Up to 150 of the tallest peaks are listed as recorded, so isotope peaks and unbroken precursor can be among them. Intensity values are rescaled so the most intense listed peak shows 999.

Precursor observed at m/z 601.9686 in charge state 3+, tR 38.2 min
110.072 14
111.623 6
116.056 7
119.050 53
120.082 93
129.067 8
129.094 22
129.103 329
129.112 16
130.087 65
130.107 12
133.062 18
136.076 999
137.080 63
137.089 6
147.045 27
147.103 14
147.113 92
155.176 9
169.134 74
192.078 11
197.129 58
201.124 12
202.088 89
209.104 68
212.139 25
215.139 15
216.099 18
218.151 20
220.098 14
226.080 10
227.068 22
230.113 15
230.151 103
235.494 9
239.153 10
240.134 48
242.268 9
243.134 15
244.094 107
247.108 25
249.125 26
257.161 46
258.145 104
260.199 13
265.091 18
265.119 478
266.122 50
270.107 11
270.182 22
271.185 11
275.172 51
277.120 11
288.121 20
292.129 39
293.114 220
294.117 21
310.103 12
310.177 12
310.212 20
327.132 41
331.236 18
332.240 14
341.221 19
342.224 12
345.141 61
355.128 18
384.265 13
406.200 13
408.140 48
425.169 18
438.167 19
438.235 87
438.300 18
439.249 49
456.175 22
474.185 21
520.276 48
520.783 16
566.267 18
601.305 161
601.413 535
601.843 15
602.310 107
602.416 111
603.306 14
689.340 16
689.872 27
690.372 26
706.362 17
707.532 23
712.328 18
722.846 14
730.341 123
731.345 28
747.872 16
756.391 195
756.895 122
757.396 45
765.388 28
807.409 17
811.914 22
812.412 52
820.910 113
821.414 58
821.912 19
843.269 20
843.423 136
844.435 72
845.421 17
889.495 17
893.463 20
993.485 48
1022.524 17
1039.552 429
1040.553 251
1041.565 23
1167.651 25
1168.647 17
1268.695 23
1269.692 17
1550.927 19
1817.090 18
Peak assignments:
129.103  y1-H2O
130.087  y1-NH3
130.107  y1-H2O isotope
136.076  Imm-Y
137.080  Imm-Y isotope
147.113  y1
169.134  int. PV-CO
197.129  int. PV
212.139  int. TK-H2O
215.139  int. LE-CO
216.099  int. DQ-CO
230.113  int. QT
230.151  int. TK
243.134  int. LE
244.094  int. DQ
257.161  y2-H2O
258.145  y2-NH3
265.119  a2
266.122  a2 isotope
275.172  y2
292.129  int. YQ
293.114  b2
294.117  b2 isotope
310.212  int. PVL
327.132  int. YY
345.141  int. DQT
406.200  int. LEY
408.140  b3
438.167  int. EYY-H2O
438.235  y3
456.175  int. EYY
474.185  int. EDQT
520.276  y8++
689.872  y11-H2O++
690.372  y11-H2O++ isotope
712.328  y5-H2O
730.341  y5
731.345  y5 isotope
747.872  y12-NH3++
756.391  y12++
756.895  y12++ isotope
757.396  y12++ 2nd isotope
765.388  int. PVLEYY
811.914  y13-H2O++
820.910  y13++
821.414  y13++ isotope
821.912  y13++ 2nd isotope
843.423  y6
1022.524  y8-NH3
1039.552  y8
1040.553  y8 isotope
1041.565  y8 2nd isotope
1167.651  y9
1168.647  y9 isotope
1268.695  y10
1269.692  y10 isotope
Proposed sequence: YEDQTKPVLEYYQK
Certainty: high, 99%
Mods: none
Elemental formula: C83H122N18O27
Theoretical neutral mass: 1802.8727 Da
Share of listed intensity explained: 69%
Bond coverage: 11 of 13
Observed mass: 1802.884 Da
Order not fixed by the main ion series: P7-V8, E10-Y11

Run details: Sampled organism(s): Homo sapiens. MS/MS fragmentation: HCD.